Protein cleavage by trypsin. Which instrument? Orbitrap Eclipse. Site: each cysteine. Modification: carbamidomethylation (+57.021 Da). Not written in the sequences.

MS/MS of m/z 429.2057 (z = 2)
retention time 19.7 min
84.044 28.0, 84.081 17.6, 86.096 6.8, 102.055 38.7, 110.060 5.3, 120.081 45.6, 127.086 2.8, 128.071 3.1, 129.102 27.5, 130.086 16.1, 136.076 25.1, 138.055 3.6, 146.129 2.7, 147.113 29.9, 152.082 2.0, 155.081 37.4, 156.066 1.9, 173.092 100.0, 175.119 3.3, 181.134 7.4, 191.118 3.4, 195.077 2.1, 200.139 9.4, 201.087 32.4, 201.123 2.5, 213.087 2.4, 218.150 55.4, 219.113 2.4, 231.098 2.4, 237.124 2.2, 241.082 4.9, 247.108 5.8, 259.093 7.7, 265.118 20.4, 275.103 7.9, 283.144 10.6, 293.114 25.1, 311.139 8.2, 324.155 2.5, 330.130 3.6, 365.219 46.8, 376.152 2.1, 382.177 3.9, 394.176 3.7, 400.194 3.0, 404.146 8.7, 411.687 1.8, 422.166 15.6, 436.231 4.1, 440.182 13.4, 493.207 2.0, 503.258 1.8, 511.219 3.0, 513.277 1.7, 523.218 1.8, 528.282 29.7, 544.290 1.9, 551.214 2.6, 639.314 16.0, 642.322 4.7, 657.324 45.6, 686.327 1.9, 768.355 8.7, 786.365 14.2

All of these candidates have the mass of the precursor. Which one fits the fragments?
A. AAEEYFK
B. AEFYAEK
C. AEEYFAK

Which one? C, AEEYFAK. Ion types: b and y; matched: 2 for A, 5 for B and 8 for C.

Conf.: high, 99%
Ion assignments:
immonium E-H2O 84.044
immonium K-NH3 84.081
immonium E 102.055
immonium F 120.081
y1-H2O 129.102
y1-NH3 130.086
immonium Y 136.076
y1 147.113
a2 173.092
int(FA-CO) 191.118
y2-H2O 200.139
b2 201.087
y2-NH3 201.123
y2 218.150
int(FA) 219.113
int(EE-CO) 231.098
int(EE-H2O) 241.082
int(EE) 259.093
int(EY-CO) 265.118
int(EY-H2O) 275.103
int(YF-CO) 283.144
int(EY) 293.114
int(YF) 311.139
b3 330.130
y3 365.219
int(YFA) 382.177
int(EYF) 440.182
int(EYFA) 511.219
y4 528.282
y5-H2O 639.314
y5 657.324
y6-H2O 768.355
y6 786.365